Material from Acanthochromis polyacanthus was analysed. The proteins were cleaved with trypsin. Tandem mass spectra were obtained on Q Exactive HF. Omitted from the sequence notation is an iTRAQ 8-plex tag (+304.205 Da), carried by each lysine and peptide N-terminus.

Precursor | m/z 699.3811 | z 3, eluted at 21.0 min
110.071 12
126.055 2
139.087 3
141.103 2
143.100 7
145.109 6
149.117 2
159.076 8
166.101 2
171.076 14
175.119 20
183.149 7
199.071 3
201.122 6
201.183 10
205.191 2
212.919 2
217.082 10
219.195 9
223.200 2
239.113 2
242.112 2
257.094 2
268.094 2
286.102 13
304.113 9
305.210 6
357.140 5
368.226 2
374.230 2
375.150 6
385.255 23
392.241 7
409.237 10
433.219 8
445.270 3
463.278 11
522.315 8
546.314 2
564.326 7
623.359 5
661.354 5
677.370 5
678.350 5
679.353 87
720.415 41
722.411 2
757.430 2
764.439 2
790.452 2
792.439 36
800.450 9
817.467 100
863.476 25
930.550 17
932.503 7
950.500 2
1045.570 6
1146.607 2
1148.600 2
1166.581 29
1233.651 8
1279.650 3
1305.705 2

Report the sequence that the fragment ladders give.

With m/z 699.3811 and charge 3+, the precursor has a neutral mass of 2095.121 Da.

y series read C-terminus first; origin at water plus a proton (19.018):
y1 175.119: +156.101 = R
y3 385.255: +210.136 = perhaps L/I + P (order unknown)
y4 522.315: +137.060 = H
y5 623.359: +101.044 = T
y6 720.415: +97.056 = P
y7 817.467: +97.052 = P
y8 930.550: +113.083 = L/I
y9 1045.570: +115.020 = D
y10 1146.607: +101.037 = T
y11 1233.651: +87.044 = S
Going from the last y ion to the whole peptide (MH+): 862.48 = a gap of unknown composition

Starting from a proton (1.007), the b series reads from the N-terminus:
b1 392.241: +391.234 = S with the terminal +304.21
b2 463.278: +71.037 = A
b3 564.326: +101.048 = T
b4 679.353: +115.027 = D
b5 792.439: +113.086 = L/I
b6 863.476: +71.037 = A
b7 950.500: +87.024 = S
b9 1166.581: +216.081 = perhaps C + L/I, or D + T, or E + S (order unknown)
b10 1279.650: +113.069 = L/I

That gives SATDLASTDLPPTH(210.136 Da)R; these steps do not settle the rest. Any L could be I.

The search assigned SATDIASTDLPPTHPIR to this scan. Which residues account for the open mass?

210.136: PI, 210.137 by calculation
Peptide mass: 2095.122 Da (calculated).

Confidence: 99%
Annotated peaks:
m/z 175.119: y1+
m/z 385.255: y3+
m/z 522.315: y4+
m/z 623.359: y5+
m/z 720.415: y6+
m/z 817.467: y7+
m/z 409.237: y7++
m/z 930.550: y8+
m/z 1045.570: y9+
m/z 1146.607: y10+
m/z 1233.651: y11+
m/z 392.241: b1+
m/z 463.278: b2+
m/z 564.326: b3+
m/z 679.353: b4+
m/z 792.439: b5+
m/z 863.476: b6+
m/z 950.500: b7+
m/z 1166.581: b9+
m/z 1279.650: b10+
m/z 368.226: y3-NH3+
m/z 800.450: y7-NH3+
m/z 445.270: b2-H2O+
m/z 546.314: b3-H2O+
m/z 661.354: b4-H2O+
m/z 932.503: b7-H2O+
m/z 764.439: a5+
m/z 159.076: int AS
m/z 199.071: int TD-H2O
m/z 217.082: int TD
m/z 239.113: int TH
m/z 286.102: int STD-H2O
m/z 304.113: int STD
m/z 375.150: int ASTD
m/z 433.219: int PPTH
m/z 110.071: imm. H
m/z 305.210: whole tag